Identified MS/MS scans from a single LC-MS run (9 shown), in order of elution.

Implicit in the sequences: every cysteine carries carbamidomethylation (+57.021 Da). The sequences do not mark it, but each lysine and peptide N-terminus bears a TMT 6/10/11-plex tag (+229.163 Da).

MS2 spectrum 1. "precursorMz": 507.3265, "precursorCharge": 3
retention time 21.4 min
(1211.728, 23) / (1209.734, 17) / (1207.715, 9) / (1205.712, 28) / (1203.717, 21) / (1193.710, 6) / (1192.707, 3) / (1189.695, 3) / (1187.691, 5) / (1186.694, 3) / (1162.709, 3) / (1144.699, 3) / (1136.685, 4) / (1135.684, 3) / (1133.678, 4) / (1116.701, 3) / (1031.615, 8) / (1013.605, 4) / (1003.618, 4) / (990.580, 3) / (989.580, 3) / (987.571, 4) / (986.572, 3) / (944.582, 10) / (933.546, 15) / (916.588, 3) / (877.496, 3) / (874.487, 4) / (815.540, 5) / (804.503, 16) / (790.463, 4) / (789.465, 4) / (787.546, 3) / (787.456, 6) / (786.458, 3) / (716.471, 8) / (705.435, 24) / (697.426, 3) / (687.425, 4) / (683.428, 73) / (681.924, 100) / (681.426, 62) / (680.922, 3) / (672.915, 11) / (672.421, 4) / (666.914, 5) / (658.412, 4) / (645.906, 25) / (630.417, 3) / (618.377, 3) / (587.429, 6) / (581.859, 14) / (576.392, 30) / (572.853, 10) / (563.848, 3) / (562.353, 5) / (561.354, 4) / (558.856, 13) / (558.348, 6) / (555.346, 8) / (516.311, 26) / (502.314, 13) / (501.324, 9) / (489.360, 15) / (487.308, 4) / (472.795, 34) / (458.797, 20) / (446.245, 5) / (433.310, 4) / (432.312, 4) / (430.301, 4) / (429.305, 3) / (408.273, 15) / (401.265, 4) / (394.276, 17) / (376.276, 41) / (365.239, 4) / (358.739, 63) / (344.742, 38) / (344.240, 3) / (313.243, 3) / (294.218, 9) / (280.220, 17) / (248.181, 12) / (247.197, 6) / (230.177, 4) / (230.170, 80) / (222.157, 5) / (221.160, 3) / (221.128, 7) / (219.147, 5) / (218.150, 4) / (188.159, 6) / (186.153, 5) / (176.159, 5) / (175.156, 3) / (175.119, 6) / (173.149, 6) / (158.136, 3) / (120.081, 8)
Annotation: 376.276 [y(1)]; 489.360 [y(2)]; 576.392 [y(3)]; 705.435 [y(4)]; 804.503 [y(5)]; 933.546 [y(6)]; 587.429 [b(1)]; 294.218 [b(1)^2]; 716.471 [b(2)]; 358.739 [b(2)^2]; 815.540 [b(3)]; 408.273 [b(3)^2]; 944.582 [b(4)]; 472.795 [b(4)^2]; 1031.615 [b(5)]; 516.311 [b(5)^2]; 1144.699 [b(6)]; 572.853 [b(6)^2]; 687.425 [y(4)-H2O]; 1013.605 [b(5)-H2O]; 563.848 [b(6)-H2O^2]; 787.546 [a(3)]; 916.588 [a(4)]; 1003.618 [a(5)]; 1116.701 [a(6)]; 501.324 [parent-H2O^3]; 230.170 [whole tag]
Sequence: KEVESLK (secure)
PTMs: only the fixed ones
Theoretical neutral mass: 1518.9590 Da
Order not fixed by the main ion series: none

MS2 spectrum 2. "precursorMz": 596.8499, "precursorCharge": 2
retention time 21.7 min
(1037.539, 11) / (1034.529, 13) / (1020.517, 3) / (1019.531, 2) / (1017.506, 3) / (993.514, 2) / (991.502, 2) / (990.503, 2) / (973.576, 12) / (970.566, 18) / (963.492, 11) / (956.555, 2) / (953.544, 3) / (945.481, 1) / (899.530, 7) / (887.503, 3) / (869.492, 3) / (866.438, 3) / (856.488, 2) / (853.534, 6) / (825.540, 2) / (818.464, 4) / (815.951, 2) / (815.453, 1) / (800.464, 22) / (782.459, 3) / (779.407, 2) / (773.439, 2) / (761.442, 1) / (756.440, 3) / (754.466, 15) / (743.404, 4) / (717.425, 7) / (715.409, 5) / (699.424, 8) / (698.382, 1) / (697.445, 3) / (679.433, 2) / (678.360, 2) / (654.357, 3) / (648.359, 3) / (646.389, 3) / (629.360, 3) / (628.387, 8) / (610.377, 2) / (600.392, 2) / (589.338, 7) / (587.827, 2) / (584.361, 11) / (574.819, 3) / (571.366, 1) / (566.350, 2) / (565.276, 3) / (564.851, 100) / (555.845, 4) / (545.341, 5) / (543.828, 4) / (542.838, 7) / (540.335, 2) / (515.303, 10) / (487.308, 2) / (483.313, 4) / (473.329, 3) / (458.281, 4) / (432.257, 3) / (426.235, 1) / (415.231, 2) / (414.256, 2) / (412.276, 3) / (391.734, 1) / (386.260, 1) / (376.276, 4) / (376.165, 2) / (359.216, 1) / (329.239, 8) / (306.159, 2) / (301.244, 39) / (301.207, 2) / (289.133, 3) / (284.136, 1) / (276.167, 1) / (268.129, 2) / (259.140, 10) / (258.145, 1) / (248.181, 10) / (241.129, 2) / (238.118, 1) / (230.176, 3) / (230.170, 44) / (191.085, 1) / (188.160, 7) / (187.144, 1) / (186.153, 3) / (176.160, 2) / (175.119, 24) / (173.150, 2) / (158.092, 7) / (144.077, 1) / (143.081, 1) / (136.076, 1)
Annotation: 175.119 [y(1)]; 276.167 [y(2)]; 432.257 [y(4)]; 545.341 [y(5)]; 646.389 [y(6)]; 717.425 [y(7)]; 359.216 [y(7)^2]; 329.239 [b(1)]; 648.359 [b(4)]; 761.442 [b(5)]; 818.464 [b(6)]; 158.092 [y(1)-NH3]; 259.140 [y(2)-NH3]; 415.231 [y(4)-NH3]; 629.360 [y(6)-NH3]; 800.464 [y(8)-CH4SO]; 412.276 [b(2)-CH4SO]; 483.313 [b(3)-CH4SO]; 584.361 [b(4)-CH4SO]; 697.445 [b(5)-CH4SO]; 754.466 [b(6)-CH4SO]; 853.534 [b(7)-CH4SO]; 899.530 [b(7)-H2O]; 301.244 [a(1)]; 564.851 [parent-CH4SO^2]; 258.145 [GVT internal]; 230.170 [whole tag]
Sequence: VM(ox)ATIGVTR (secure)
PTMs: oxidation on M2
Theoretical neutral mass: 1191.6848 Da
Order not fixed by the main ion series: none

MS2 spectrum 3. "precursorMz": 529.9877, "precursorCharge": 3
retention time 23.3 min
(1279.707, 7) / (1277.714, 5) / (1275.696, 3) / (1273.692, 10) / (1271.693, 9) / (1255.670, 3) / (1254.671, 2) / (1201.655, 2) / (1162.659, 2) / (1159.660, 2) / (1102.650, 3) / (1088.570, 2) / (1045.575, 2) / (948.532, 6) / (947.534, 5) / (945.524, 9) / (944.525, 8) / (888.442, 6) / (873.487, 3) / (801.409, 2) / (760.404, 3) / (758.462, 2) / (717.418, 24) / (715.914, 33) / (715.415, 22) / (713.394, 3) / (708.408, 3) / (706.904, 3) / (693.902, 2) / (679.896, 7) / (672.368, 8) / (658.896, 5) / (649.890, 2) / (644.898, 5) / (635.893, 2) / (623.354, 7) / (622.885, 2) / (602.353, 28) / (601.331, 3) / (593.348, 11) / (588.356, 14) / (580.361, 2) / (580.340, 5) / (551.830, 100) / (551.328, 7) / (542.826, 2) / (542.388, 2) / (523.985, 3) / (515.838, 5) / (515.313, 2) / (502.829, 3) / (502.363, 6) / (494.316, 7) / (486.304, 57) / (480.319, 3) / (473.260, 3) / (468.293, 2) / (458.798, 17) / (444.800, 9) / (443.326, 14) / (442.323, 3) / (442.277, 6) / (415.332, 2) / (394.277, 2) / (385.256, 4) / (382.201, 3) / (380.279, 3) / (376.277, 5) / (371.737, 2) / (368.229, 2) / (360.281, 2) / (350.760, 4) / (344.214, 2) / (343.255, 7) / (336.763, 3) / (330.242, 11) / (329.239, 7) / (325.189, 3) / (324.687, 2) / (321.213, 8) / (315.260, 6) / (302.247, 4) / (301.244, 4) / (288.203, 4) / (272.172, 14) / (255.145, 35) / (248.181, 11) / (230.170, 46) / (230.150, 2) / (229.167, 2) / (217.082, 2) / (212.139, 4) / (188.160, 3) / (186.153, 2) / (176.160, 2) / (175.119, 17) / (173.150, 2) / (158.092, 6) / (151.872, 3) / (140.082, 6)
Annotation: 175.119 [y(1)]; 272.172 [y(2)]; 385.256 [y(3)]; 486.304 [y(4)]; 601.331 [y(5)]; 672.368 [y(6)]; 801.409 [y(7)]; 888.442 [y(8)]; 623.354 [y(9)^2]; 343.255 [b(1)]; 350.760 [b(2)^2]; 394.277 [b(3)^2]; 458.798 [b(4)^2]; 494.316 [b(5)^2]; 1102.650 [b(6)]; 551.830 [b(6)^2]; 602.353 [b(7)^2]; 658.896 [b(8)^2]; 158.092 [y(1)-NH3]; 255.145 [y(2)-NH3]; 368.229 [y(3)-NH3]; 468.293 [y(4)-H2O]; 542.826 [b(6)-H2O^2]; 593.348 [b(7)-H2O^2]; 649.890 [b(8)-H2O^2]; 315.260 [a(1)]; 523.985 [parent-H2O^3]; 217.082 [SE internal]; 230.170 [whole tag]
Sequence: LKSEADTLPR (secure)
PTMs: only the fixed ones
Theoretical neutral mass: 1586.9398 Da
Order not fixed by the main ion series: none

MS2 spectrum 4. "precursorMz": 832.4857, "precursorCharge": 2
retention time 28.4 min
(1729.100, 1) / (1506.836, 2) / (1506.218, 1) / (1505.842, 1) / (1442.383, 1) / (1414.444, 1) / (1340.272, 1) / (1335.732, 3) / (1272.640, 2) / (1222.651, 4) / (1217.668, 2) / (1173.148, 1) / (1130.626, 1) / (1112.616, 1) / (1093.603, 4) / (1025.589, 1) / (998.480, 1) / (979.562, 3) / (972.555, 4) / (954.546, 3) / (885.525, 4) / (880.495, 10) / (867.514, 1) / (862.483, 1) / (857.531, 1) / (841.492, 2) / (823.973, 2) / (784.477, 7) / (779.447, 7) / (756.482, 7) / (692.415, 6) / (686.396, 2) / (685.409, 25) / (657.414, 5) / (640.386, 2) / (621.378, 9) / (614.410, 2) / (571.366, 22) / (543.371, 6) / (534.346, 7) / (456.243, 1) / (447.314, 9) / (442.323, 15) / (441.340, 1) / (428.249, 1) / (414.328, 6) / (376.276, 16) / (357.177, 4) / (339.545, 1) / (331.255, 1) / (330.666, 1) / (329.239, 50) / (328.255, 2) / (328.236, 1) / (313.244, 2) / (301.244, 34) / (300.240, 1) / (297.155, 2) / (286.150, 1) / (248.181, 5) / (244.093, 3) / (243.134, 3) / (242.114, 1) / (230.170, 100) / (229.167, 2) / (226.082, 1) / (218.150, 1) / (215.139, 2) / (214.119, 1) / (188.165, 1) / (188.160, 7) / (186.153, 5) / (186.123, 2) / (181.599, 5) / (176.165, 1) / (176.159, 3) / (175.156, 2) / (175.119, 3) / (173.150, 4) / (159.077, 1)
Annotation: 376.276 [y(1)]; 447.314 [y(2)]; 534.346 [y(3)]; 621.378 [y(4)]; 692.415 [y(5)]; 779.447 [y(6)]; 880.495 [y(7)]; 979.562 [y(8)]; 1093.603 [y(9)]; 1222.651 [y(10)]; 1335.732 [y(11)]; 329.239 [b(1)]; 442.323 [b(2)]; 571.366 [b(3)]; 685.409 [b(4)]; 784.477 [b(5)]; 885.525 [b(6)]; 972.555 [b(7)]; 1130.626 [b(9)]; 1217.668 [b(10)]; 862.483 [y(7)-H2O]; 867.514 [b(6)-H2O]; 954.546 [b(7)-H2O]; 1025.589 [b(8)-H2O]; 1112.616 [b(9)-H2O]; 301.244 [a(1)]; 414.328 [a(2)]; 543.371 [a(3)]; 657.414 [a(4)]; 756.482 [a(5)]; 857.531 [a(6)]; 823.973 [parent-NH3^2]; 159.077 [SA internal]; 186.123 [NV-CO internal]; 214.119 [NV internal]; 215.139 [IE-CO internal]; 226.082 [EN-H2O internal]; 243.134 [IE internal]; 244.093 [EN internal]; 357.177 [IEN internal]; 456.243 [IENV internal]; 230.170 [whole tag]
Sequence: VIENVTSASSAK (secure)
PTMs: only the fixed ones
Theoretical neutral mass: 1662.9558 Da
Order not fixed by the main ion series: none

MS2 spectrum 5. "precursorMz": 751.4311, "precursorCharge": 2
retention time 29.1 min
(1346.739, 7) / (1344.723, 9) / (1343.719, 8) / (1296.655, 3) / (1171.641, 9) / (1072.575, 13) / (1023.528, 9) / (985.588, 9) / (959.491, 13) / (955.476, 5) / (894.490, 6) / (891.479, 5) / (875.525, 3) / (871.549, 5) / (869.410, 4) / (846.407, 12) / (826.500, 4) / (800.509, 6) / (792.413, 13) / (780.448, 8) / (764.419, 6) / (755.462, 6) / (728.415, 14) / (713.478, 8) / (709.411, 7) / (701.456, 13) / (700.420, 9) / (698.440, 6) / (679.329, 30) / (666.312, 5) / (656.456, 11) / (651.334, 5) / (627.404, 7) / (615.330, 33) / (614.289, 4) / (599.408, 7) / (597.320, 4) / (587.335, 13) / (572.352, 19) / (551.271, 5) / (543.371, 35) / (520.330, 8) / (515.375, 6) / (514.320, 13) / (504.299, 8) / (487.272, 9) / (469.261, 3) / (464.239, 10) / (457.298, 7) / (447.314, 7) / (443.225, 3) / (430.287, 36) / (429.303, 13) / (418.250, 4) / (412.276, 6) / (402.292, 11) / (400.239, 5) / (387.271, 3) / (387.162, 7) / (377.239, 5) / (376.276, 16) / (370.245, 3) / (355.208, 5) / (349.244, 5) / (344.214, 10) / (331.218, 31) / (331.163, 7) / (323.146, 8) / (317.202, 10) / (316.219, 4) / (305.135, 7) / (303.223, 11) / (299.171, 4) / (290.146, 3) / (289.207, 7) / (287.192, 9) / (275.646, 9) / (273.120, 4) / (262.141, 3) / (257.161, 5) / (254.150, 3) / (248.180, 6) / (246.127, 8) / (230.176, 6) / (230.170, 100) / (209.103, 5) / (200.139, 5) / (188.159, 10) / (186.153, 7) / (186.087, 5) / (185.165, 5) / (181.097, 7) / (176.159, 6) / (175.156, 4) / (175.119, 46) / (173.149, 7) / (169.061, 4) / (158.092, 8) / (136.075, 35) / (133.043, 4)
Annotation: 175.119 [y(1)]; 290.146 [y(2)]; 846.407 [y(8)]; 959.491 [y(9)]; 1072.575 [y(10)]; 1171.641 [y(11)]; 331.218 [b(1)]; 430.287 [b(2)]; 543.371 [b(3)]; 656.456 [b(4)]; 713.478 [b(5)]; 800.509 [b(6)]; 871.549 [b(7)]; 985.588 [b(8)]; 158.092 [y(1)-NH3]; 273.120 [y(2)-NH3]; 387.162 [y(3)-NH3]; 614.289 [y(5)-NH3]; 412.276 [b(2)-H2O]; 303.223 [a(1)]; 402.292 [a(2)]; 515.375 [a(3)]; 299.171 [ANI internal]; 230.170 [whole tag]
Sequence: TVIIGSANINDR (secure)
PTMs: only the fixed ones
Theoretical neutral mass: 1500.8463 Da
Order not fixed by the main ion series: I9-N10

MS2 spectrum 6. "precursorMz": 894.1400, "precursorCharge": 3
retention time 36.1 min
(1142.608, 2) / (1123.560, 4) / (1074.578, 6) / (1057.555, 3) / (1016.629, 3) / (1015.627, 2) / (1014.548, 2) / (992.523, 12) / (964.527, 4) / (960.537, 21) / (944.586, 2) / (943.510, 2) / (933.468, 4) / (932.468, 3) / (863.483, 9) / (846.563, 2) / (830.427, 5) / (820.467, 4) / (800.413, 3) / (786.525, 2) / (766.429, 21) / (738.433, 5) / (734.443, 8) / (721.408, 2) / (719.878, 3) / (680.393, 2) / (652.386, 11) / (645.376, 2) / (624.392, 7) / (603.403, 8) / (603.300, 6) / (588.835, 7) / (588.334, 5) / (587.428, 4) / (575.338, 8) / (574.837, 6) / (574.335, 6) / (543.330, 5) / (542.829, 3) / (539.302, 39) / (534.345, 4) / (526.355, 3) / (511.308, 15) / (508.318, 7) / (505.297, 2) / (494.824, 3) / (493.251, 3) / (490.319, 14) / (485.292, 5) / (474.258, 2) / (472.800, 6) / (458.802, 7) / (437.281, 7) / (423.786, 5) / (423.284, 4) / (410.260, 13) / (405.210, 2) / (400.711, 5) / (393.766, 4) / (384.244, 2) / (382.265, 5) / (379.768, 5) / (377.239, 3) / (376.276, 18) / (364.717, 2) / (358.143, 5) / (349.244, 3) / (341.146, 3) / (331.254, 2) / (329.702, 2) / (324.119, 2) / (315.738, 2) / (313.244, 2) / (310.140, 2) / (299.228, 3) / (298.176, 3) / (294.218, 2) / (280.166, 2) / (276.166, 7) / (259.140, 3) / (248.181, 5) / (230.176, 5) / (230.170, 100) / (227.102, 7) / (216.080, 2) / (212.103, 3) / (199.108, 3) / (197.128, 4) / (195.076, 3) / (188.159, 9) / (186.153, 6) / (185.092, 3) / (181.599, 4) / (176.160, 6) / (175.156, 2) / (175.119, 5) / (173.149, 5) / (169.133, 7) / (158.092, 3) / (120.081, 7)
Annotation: 175.119 [y(1)]; 276.166 [y(2)]; 405.210 [y(3)]; 932.468 [y(8)]; 587.428 [b(1)]; 294.218 [b(1)^2]; 786.525 [b(3)]; 393.766 [b(3)^2]; 437.281 [b(4)^2]; 944.586 [b(5)]; 472.800 [b(5)^2]; 1015.627 [b(6)]; 508.318 [b(6)^2]; 588.334 [b(7)^2]; 158.092 [y(1)-NH3]; 259.140 [y(2)-NH3]; 964.527 [b(14)-NH3^2]; 1014.548 [b(15)-H2O^2]; 230.170 [whole tag]
Sequence: KAQSAACMEISLPVTTEETR (probable)
PTMs: only the fixed ones
Theoretical neutral mass: 2679.3977 Da
Order not fixed by the main ion series: A2-Q3, M8-L12, P13-E17

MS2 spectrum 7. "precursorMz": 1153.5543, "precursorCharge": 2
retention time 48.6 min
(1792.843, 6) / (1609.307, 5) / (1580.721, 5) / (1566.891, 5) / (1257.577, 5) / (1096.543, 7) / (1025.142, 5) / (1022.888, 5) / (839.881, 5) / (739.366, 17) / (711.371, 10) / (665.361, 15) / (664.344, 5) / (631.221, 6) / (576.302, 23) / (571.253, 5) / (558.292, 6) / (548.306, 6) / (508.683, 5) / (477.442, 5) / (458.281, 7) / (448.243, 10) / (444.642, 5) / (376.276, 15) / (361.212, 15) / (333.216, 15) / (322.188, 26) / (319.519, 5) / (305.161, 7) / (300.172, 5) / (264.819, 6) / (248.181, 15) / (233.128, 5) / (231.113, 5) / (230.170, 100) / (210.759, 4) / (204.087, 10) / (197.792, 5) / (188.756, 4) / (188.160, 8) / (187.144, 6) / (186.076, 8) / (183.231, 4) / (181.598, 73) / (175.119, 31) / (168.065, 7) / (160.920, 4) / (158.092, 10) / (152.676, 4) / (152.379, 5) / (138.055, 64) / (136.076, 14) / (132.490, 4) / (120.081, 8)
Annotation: 175.119 [y(1)]; 322.188 [y(2)]; 665.361 [y(5)]; 361.212 [b(1)]; 448.243 [b(2)]; 576.302 [b(3)]; 739.366 [b(4)]; 158.092 [y(1)-NH3]; 305.161 [y(2)-NH3]; 558.292 [b(3)-H2O]; 333.216 [a(1)]; 548.306 [a(3)]; 711.371 [a(4)]; 120.081 [Imm-F]; 136.076 [Imm-Y]; 230.170 [whole tag]
Sequence: MSQYLENM(ox)NIGDTIEFR (probable)
PTMs: oxidation on M8
Theoretical neutral mass: 2305.0922 Da
Order not fixed by the main ion series: L5-D12, T13-E15

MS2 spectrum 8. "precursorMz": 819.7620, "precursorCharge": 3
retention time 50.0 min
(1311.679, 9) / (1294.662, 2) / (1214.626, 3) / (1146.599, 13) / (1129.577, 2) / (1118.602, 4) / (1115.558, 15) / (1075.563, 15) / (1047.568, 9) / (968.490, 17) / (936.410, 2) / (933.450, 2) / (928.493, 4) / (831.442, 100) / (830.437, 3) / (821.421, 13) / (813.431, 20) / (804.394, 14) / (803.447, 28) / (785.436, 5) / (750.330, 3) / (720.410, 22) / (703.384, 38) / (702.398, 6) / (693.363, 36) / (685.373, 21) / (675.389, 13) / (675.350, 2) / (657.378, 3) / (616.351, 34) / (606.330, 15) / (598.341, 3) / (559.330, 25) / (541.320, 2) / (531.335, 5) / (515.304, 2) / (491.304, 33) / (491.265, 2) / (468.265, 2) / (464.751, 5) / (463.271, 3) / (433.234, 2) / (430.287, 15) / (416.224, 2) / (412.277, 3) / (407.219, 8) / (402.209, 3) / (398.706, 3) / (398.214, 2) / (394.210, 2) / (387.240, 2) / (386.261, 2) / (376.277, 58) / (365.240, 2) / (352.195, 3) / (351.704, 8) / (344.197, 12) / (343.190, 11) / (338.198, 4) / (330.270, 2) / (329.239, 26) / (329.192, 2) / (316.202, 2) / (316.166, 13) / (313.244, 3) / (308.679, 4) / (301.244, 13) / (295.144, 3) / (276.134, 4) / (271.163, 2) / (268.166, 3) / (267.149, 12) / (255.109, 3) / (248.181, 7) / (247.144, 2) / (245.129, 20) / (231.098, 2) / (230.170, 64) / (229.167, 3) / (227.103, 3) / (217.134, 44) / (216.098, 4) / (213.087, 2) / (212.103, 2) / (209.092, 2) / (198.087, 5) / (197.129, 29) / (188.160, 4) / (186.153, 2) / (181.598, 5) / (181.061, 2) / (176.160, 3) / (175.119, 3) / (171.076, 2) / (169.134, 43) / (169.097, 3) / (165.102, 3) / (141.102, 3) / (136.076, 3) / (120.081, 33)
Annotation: 376.277 [y(1)]; 491.304 [y(2)]; 606.330 [y(3)]; 693.363 [y(4)]; 821.421 [y(5)]; 968.490 [y(6)]; 1115.558 [y(7)]; 1214.626 [y(8)]; 1311.679 [y(9)]; 329.239 [b(1)]; 430.287 [b(2)]; 559.330 [b(3)]; 616.351 [b(4)]; 703.384 [b(5)]; 831.442 [b(6)]; 928.493 [b(7)]; 1075.563 [b(8)]; 1146.599 [b(9)]; 675.350 [y(4)-H2O]; 804.394 [y(5)-NH3]; 402.209 [y(5)-H2O^2]; 1294.662 [y(9)-NH3]; 412.277 [b(2)-H2O]; 541.320 [b(3)-H2O]; 598.341 [b(4)-H2O]; 685.373 [b(5)-H2O]; 813.431 [b(6)-H2O]; 1129.577 [b(9)-NH3]; 301.244 [a(1)]; 531.335 [a(3)]; 675.389 [a(5)]; 803.447 [a(6)]; 1047.568 [a(8)]; 1118.602 [a(9)]; 141.102 [AP-CO internal]; 169.097 [AP internal]; 169.134 [PV-CO internal]; 197.129 [PV internal]; 198.087 [SQ-H2O internal]; 213.087 [TE-H2O internal]; 216.098 [SQ internal]; 217.134 [PF-CO internal]; 231.098 [TE internal]; 245.129 [PF internal]; 247.144 [VF internal]; 267.149 [FF-CO internal]; 268.166 [APV internal]; 276.134 [FQ internal]; 295.144 [FF internal]; 316.166 [PFA internal]; 344.197 [PVF internal]; 491.265 [PVFF internal]; 120.081 [Imm-F]; 230.170 [whole tag]
Sequence: VTEGSQPFAPVFFQSDDK (secure)
PTMs: only the fixed ones
Theoretical neutral mass: 2456.2629 Da
Order not fixed by the main ion series: none

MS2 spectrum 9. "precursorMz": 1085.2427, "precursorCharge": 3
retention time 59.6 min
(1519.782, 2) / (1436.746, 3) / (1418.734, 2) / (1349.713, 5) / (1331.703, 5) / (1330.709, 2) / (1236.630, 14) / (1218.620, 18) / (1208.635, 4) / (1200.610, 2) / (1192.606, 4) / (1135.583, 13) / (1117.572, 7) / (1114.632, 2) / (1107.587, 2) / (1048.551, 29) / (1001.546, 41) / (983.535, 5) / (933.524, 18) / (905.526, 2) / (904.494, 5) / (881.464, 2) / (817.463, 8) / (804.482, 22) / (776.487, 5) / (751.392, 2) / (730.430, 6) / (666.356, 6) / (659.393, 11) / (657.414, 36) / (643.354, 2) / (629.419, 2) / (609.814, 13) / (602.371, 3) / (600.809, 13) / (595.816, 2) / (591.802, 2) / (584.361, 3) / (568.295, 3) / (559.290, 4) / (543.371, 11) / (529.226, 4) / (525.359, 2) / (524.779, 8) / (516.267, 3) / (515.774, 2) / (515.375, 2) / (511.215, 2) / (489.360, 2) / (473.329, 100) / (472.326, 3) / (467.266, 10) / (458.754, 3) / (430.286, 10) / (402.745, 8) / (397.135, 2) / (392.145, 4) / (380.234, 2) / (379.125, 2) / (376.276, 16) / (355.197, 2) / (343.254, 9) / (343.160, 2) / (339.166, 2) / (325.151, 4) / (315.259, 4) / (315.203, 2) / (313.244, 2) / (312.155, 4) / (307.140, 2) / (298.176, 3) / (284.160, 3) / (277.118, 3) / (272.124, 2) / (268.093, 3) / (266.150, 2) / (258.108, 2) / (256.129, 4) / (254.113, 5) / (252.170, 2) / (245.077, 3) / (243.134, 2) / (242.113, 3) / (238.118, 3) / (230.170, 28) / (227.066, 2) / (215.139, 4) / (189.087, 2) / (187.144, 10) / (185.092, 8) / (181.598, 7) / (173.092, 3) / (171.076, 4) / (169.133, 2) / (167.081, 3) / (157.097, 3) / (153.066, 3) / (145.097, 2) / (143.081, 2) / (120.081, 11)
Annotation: 376.276 [y(1)]; 473.329 [y(2)]; 602.371 [y(3)]; 659.393 [y(4)]; 730.430 [y(5)]; 817.463 [y(6)]; 904.494 [y(7)]; 1001.546 [y(8)]; 1114.632 [y(9)]; 1330.709 [y(11)]; 343.254 [b(1)]; 430.286 [b(2)]; 543.371 [b(3)]; 657.414 [b(4)]; 804.482 [b(5)]; 933.524 [b(6)]; 1048.551 [b(7)]; 1135.583 [b(8)]; 1236.630 [b(9)]; 1349.713 [b(10)]; 1436.746 [b(11)]; 584.361 [y(3)-H2O]; 983.535 [y(8)-H2O]; 525.359 [b(3)-H2O]; 1117.572 [b(8)-H2O]; 1218.620 [b(9)-H2O]; 1331.703 [b(10)-H2O]; 1418.734 [b(11)-H2O]; 1519.782 [b(12)-H2O]; 315.259 [a(1)]; 515.375 [a(3)]; 629.419 [a(4)]; 776.487 [a(5)]; 905.526 [a(6)]; 1107.587 [a(8)]; 1208.635 [a(9)]; 145.097 [TA-CO internal]; 157.097 [PS-CO internal]; 167.081 [PS-H2O internal]; 171.076 [ST-H2O internal]; 173.092 [TA internal]; 185.092 [PS internal]; 187.144 [TL-CO internal]; 189.087 [ST internal]; 215.139 [TL internal]; 227.066 [ED-H2O internal]; 243.134 [LE internal]; 245.077 [ED internal]; 254.113 [PSS-H2O internal]; 258.108 [AGE internal]; 272.124 [PSS internal]; 277.118 [FE internal]; 298.176 [SIP internal]; 343.160 [PSSA internal]; 392.145 [FED internal]; 529.226 [PSSAGE internal]; 120.081 [Imm-F]; 230.170 [whole tag]
Sequence: LSLNFEDSTLSTATTLESIPSSAGEPK (secure)
PTMs: only the fixed ones
Theoretical neutral mass: 3252.7019 Da
Order not fixed by the main ion series: T12-L16, E17-S18

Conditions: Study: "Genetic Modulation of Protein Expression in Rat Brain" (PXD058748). Sample: Rattus norvegicus. Brain proteomes of two parental rat strains and 29 HXB/BXH recombinant inbred strains were profiled by TMT-based proteomics to map genetic regulation of protein expression. Runs are fractions of pooled TMT-labelled samples, so individual strains are mixed within each run. Experimental condition: material: whole brain. Enzyme used for proteolysis: trypsin. Mass spectrometer Orbitrap Fusion, fragmentation HCD.